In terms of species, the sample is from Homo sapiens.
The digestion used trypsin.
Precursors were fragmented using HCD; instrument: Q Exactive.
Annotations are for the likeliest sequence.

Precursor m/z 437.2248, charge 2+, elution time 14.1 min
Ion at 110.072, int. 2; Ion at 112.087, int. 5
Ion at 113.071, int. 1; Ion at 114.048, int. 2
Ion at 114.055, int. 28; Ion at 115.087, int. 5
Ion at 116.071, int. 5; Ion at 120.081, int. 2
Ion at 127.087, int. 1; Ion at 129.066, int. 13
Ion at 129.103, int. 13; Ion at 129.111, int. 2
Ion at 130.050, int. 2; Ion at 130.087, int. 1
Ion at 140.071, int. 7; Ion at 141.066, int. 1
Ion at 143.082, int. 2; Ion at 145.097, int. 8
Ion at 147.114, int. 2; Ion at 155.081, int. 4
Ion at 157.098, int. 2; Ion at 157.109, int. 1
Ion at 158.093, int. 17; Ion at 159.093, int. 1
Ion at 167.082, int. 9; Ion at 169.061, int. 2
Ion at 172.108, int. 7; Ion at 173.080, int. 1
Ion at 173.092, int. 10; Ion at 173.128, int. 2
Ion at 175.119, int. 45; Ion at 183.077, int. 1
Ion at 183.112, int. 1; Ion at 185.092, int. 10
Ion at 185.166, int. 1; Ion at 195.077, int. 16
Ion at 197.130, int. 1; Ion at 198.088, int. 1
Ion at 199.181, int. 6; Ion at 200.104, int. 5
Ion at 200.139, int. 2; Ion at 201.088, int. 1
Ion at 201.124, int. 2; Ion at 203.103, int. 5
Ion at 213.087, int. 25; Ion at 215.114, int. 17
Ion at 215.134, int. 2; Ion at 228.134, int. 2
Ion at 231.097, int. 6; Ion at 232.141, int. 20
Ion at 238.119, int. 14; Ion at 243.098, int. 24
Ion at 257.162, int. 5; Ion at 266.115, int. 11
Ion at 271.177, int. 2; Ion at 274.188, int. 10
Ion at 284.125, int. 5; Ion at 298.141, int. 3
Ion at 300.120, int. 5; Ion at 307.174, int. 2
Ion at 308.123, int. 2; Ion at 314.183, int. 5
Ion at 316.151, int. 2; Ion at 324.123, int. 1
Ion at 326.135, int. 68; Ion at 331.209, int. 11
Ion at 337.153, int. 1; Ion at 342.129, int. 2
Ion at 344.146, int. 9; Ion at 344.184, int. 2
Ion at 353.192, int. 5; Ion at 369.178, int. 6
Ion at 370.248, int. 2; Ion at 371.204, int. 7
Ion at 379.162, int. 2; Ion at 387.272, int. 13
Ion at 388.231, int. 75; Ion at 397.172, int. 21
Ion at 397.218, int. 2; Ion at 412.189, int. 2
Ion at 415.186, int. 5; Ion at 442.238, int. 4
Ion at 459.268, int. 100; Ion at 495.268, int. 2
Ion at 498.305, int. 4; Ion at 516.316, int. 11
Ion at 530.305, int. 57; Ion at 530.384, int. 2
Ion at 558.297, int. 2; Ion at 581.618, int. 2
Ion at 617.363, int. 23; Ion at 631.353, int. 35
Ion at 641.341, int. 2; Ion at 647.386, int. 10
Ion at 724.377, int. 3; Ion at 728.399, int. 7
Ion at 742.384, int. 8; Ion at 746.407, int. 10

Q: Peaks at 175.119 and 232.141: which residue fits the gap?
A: They sit 57.022 apart, and that matches glycine (G) (residue mass 57.021).

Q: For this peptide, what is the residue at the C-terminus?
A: Arginine [R].

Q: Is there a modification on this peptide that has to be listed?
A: Yes, the peptide has acetylation on the N-terminus.

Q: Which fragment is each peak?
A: y1 +R at 175.119, y2 +G at 232.141, y3 +V at 331.209, y4 +G at 388.231, y5 +A at 459.268, y6 +A at 530.305, y7 +T at 631.353, b1 +(+42.01)-A at 114.055, b2 +E at 243.098, b3 +T at 344.146, b4 +A at 415.186, y1-H2O at 157.109, y1-NH3 at 158.093, y2-NH3 at 215.114, y3-NH3 at 314.183, y4-NH3 at 371.204, y5-NH3 at 442.238, y7-H2O++ at 307.174, y8-H2O at 742.384, b3-H2O at 326.135, b4-H2O at 397.172, a3 at 316.151, internal AA-CO at 115.087, internal AG at 129.066, internal GV-CO at 129.103, internal AA at 143.082, internal TA-CO at 145.097, internal TA-H2O at 155.081, internal GV at 157.098, internal TA at 173.092, internal AAG at 200.104, internal ET-CO at 203.103, internal ET-H2O at 213.087, internal AGV at 228.134, internal ET at 231.097, imm(R-NH3) at 112.087

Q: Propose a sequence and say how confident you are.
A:
* (+42.01)-AETAAGVGR | very high, 99%

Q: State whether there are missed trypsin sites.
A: There are none.

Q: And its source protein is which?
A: Transducin beta-like protein 3 (TBL3, Q12788), residues 2 to 10.